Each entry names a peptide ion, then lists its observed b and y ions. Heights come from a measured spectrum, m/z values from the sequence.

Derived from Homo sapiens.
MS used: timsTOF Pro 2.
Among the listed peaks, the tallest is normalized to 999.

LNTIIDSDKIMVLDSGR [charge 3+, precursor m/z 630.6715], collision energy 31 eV
329.182 / 470 = b3; 434.199 / 496 = y4; 442.266 / 509 = b4; 547.283 / 311 = y5; 555.350 / 754 = b5; 610.819 / 999 = y11^2;
646.352 / 357 = y6; 668.332 / 596 = y12^2; 724.874 / 430 = y13^2; 777.392 / 172 = y7; 781.416 / 390 = y14^2; 831.940 / 470 = y15^2;
858.448 / 60 = b16^2; 872.436 / 238 = b8; 888.962 / 522 = y16^2; 890.476 / 357 = y8; 1018.571 / 298 = y9; 1113.615 / 132 = b10;
1220.630 / 331 = y11; 1335.657 / 205 = y12; 1343.724 / 232 = b12

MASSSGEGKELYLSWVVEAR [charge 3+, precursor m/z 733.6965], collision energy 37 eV
377.149 / 485 = b4; 474.267 / 372 = y4; 573.336 / 327 = y5; 650.245 / 215 = b7; 759.415 / 469 = y6; 835.361 / 469 = b9;
839.944 / 999 = y14^2; 846.447 / 305 = y7; 868.454 / 356 = y15^2; 911.970 / 435 = y16^2; 955.486 / 215 = y17^2; 959.531 / 344 = y8;
964.404 / 220 = b10; 999.002 / 277 = y18^2; 1034.521 / 282 = y19^2; 1077.488 / 135 = b11; 1122.594 / 474 = y9; 1240.551 / 186 = b12;
1440.667 / 135 = b14

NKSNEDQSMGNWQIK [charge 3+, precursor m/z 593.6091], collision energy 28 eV
330.177 / 337 = b3; 344.648 / 868 = b6^2; 452.194 / 634 = b8^2; 603.782 / 725 = y10^2; 688.290 / 400 = b6; 688.378 / 297 = y5;
696.286 / 348 = b12^2; 745.399 / 999 = y6; 816.348 / 417 = b7; 832.888 / 268 = y14^2; 876.440 / 388 = y7; 903.380 / 554 = b8;
963.472 / 514 = y8; 1205.485 / 51 = b11; 1206.557 / 160 = y10

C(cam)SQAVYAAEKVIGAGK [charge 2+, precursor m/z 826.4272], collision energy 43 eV
248.070 / 716 = b2; 332.193 / 797 = y4; 376.129 / 405 = b3; 445.277 / 648 = y5; 447.166 / 999 = b4; 544.345 / 452 = y6;
546.234 / 358 = b5; 672.440 / 250 = y7; 709.297 / 425 = b6; 780.334 / 506 = b7; 801.483 / 209 = y8; 872.520 / 472 = y9;
943.557 / 412 = y10; 980.414 / 61 = b9; 1106.620 / 688 = y11; 1205.689 / 459 = y12; 1207.578 / 641 = b11; 1276.726 / 257 = y13;
1320.662 / 338 = b12; 1377.683 / 628 = b13; 1448.720 / 439 = b14

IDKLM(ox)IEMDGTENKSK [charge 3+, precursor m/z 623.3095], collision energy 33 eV
382.201 / 872 = y7^2; 470.297 / 589 = b4; 505.235 / 641 = y9^2; 569.756 / 999 = y10^2; 605.325 / 544 = y5; 617.333 / 432 = b5;
706.373 / 470 = y6; 730.417 / 708 = b6; 763.394 / 179 = y7; 820.405 / 574 = y14^2; 859.459 / 529 = b7; 877.919 / 522 = y15^2;
878.421 / 358 = y8; 1009.462 / 253 = y9; 1105.527 / 872 = b9; 1138.505 / 507 = y10; 1251.589 / 157 = y11

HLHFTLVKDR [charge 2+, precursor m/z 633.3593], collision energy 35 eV
251.150 / 480 = b2; 388.209 / 333 = b3; 517.309 / 621 = y4; 535.278 / 58 = b4; 630.393 / 423 = y5; 636.325 / 557 = b5;
731.441 / 423 = y6; 749.409 / 269 = b6; 848.478 / 448 = b7; 878.509 / 640 = y7; 976.573 / 186 = b8; 1015.568 / 999 = y8;
1091.600 / 135 = b9; 1128.652 / 333 = y9

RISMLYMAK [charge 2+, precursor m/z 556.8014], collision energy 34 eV
218.150 / 630 = y2; 349.190 / 572 = y3; 488.265 / 579 = b4; 512.254 / 434 = y4; 601.349 / 789 = b5; 625.338 / 420 = y5;
764.412 / 984 = b6; 843.410 / 275 = y7; 895.453 / 999 = b7; 966.490 / 470 = b8

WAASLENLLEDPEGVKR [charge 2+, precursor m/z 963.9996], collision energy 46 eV
329.161 / 399 = b3; 459.304 / 333 = y4; 529.277 / 511 = b5; 658.320 / 547 = b6; 685.399 / 999 = y6; 772.362 / 262 = b7;
800.426 / 844 = y7; 885.446 / 137 = b8; 929.469 / 363 = y8; 998.531 / 375 = b9; 1042.553 / 422 = y9; 1127.573 / 464 = b10;
1155.637 / 262 = y10; 1242.600 / 256 = b11; 1269.680 / 274 = y11; 1398.722 / 238 = y12; 1598.838 / 220 = y14

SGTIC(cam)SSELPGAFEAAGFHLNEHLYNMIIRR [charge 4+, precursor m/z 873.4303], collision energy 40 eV
359.193 / 999 = b4; 444.304 / 184 = y3; 519.223 / 973 = b5; 606.255 / 315 = b6; 608.343 / 648 = y9^2; 693.287 / 473 = b7;
786.427 / 430 = y12^2; 822.330 / 596 = b8; 854.957 / 350 = y13^2; 928.491 / 394 = y14^2; 935.414 / 315 = b9; 957.002 / 596 = y15^2;
992.520 / 675 = y16^2; 1028.039 / 596 = y17^2; 1092.560 / 280 = y18^2; 1166.094 / 342 = y19^2; 1201.613 / 771 = y20^2; 1230.124 / 762 = y21^2;
1278.650 / 710 = y22^2; 1335.192 / 745 = y23^2; 1507.673 / 386 = b15